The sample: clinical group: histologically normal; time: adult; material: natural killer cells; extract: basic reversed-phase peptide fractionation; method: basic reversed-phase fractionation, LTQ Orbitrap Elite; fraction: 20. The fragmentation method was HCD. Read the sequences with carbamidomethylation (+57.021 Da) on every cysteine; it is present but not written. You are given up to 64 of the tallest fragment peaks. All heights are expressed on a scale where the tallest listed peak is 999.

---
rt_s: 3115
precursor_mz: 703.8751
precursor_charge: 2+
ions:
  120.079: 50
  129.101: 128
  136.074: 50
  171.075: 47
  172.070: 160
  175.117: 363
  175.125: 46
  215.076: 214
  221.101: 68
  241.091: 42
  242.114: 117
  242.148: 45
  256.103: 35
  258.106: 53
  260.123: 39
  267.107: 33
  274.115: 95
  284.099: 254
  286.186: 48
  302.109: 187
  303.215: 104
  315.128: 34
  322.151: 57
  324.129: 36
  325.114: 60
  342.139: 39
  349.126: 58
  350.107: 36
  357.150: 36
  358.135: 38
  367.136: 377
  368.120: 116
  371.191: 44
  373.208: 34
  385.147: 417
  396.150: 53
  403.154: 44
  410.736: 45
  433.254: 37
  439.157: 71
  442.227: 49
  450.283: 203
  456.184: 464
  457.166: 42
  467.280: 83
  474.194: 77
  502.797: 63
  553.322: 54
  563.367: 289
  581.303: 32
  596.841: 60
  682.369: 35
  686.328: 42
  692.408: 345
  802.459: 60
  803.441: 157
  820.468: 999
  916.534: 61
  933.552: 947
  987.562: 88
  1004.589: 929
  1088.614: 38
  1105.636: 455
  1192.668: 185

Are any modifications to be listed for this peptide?
Affirmative: carbamylation on the N-terminus.

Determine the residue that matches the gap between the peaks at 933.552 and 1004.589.
Gap of 71.037 observed, consistent with residue mass 71.037 for alanine (A).

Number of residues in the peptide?
The peptide has 12 residues.

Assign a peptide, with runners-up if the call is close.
{"[Carbamyl]-GNSTAIQELFKR": "99%"}

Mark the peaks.
175.117 (y1+), 303.215 (y2+), 450.283 (y3+), 563.367 (y4+), 692.408 (y5+), 820.468 (y6+), 410.736 (y6++), 933.552 (y7+), 467.280 (y7++), 1004.589 (y8+), 502.797 (y8++), 1105.636 (y9+), 553.322 (y9++), 1192.668 (y10+), 596.841 (y10++), 215.076 (b2+), 302.109 (b3+), 403.154 (b4+), 474.194 (b5+), 286.186 (y2-NH3+), 433.254 (y3-NH3+), 802.459 (y6-H2O+), 803.441 (y6-NH3+), 987.562 (y8-NH3+), 1088.614 (y9-NH3+), 284.099 (b3-H2O+), 385.147 (b4-H2O+), 456.184 (b5-H2O+), 457.166 (b5-NH3+), 274.115 (a3+), 242.114 (STA-H2O internal), 242.148 (IQ internal), 258.106 (QE internal), 260.123 (STA internal), 371.191 (IQE internal), 373.208 (STAI internal), 442.227 (AIQE internal), 120.079 (imm(F))

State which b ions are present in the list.
b2, b3, b4 and b5.